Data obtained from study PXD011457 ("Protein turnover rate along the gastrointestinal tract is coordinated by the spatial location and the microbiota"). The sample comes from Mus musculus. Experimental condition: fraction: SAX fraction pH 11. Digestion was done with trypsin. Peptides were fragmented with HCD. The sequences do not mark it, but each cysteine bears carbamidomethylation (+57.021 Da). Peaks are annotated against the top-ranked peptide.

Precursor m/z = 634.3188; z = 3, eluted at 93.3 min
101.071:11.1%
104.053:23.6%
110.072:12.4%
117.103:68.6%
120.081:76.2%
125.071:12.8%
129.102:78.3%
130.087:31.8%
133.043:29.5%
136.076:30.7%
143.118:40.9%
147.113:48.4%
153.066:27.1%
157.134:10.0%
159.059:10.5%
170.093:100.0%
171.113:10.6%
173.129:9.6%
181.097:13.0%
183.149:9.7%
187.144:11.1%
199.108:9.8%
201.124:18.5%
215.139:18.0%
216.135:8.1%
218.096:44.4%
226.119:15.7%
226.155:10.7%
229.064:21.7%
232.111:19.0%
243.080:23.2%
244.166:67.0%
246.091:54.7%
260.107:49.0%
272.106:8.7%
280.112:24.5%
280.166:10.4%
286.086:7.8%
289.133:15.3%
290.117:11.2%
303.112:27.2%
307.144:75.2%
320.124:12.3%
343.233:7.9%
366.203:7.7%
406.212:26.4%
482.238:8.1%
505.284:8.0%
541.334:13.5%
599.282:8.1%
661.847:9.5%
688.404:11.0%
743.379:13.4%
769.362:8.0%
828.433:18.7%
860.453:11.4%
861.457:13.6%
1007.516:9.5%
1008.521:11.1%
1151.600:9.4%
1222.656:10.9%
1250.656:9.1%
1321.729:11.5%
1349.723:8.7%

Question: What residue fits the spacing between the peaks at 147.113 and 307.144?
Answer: The spacing of 160.031 matches cysteine (C) with carbamidomethylation, whose residue mass is 160.031.

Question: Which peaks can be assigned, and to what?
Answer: Imm-M = 104.05; Imm-F = 120.08; y1-H2O = 129.10; y1-NH3 = 130.09; Imm-C(cam) = 133.04; Imm-Y = 136.08; y1 = 147.11; a2 = 218.10; b2-NH3 = 229.06; b2 = 246.09; b3-NH3 = 286.09; y2-H2O = 289.13; y2-NH3 = 290.12; b3 = 303.11; y2 = 307.14; y3 = 406.21; y4 = 505.28; y12(2+) = 661.85; y13(2+) = 743.38; y15(2+) = 828.43

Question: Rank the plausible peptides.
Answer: NMGLYGERVGAFTVVCK (99%)
Further peaks fit a co-eluting peptide: VCFGDFPTVPK (2+), giving y2 = 244.17; b2 = 260.11; y3 = 343.23; y5 = 541.33; y6 = 688.40; y8 = 860.45; y9 = 1007.52